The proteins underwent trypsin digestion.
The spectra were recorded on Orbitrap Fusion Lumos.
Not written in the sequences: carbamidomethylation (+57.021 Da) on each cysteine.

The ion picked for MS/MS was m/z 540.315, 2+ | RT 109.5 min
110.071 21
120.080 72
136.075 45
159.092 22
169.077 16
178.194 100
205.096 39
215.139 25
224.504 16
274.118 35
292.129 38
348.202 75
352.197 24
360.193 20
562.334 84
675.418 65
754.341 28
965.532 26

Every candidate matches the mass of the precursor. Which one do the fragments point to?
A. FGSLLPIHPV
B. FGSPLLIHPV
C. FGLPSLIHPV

A, namely FGSLLPIHPV. b and y ion matches: 6 for A, 4 for B and 3 for C.

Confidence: very strong
Assigned peaks: 215.139 (y2); 352.197 (y3); 562.334 (y5); 675.418 (y6); 205.096 (b2); 292.129 (b3); 274.118 (b3-H2O); 348.202 (int PIH); 110.071 (imm H); 120.080 (imm F)